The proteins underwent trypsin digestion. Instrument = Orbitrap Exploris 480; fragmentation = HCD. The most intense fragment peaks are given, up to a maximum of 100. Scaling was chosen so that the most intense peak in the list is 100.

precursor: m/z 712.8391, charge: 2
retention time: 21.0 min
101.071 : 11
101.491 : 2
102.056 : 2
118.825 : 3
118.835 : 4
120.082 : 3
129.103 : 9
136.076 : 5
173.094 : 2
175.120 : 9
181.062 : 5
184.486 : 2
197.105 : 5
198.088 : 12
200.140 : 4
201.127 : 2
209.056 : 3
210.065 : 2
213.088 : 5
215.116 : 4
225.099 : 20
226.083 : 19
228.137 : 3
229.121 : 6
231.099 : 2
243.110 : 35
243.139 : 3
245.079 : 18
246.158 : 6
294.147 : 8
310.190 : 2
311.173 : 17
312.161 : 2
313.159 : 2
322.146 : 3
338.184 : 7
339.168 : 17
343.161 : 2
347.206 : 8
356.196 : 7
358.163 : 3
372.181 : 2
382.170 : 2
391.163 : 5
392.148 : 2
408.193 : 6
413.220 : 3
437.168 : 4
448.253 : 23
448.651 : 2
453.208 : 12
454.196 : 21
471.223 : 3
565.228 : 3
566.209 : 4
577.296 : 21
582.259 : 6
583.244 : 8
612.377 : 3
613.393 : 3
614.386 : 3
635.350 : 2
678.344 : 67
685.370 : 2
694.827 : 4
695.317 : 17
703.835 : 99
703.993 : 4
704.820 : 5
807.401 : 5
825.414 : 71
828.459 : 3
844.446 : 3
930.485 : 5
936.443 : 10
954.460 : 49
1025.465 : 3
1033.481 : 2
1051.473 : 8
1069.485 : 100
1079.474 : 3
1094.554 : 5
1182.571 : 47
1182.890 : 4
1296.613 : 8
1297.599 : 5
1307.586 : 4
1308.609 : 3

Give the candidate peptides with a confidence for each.
QNIDEFTETTAR
Probability: 0.99

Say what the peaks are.
ion	m/z
y_1	175.120
y_2	246.158
y_3	347.206
y_4	448.253
y_5	577.296
y_6	678.344
y_7	825.414
y_8	954.460
y_9	1069.485
y_10	1182.571
y_11	1296.613
b_2	243.110
b_3	356.196
b_4	471.223
y_7-H2O	807.401
y_8-H2O	936.443
y_9-H2O	1051.473
b_2-H2O	225.099
b_2-NH3	226.083
b_3-H2O	338.184
b_3-NH3	339.168
b_4-H2O	453.208
b_4-NH3	454.196
b_5-H2O	582.259
b_5-NH3	583.244
a_1	101.071
a_2	215.116
precursor-H2O++	703.835
int(TA)	173.094
int(NI-CO)	200.140
int(ID-CO)	201.127
int(TE-H2O)	213.088
int(NI)	228.137
int(ID)	229.121
int(TE)	231.099
int(DE)	245.079
int(NID)	343.161
int(IDE)	358.163
int(DEF)	392.148
imm E	102.056
imm F	120.082

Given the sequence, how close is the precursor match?
The error is +4.0 ppm, given a calculated m/z of 712.8362.

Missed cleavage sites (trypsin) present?
The peptide contains none.

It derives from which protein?
Acetaldehyde dehydrogenase (GFC01_10180, A0A6N7IST6, Desulfofundulus thermobenzoicus), residues 163 to 174.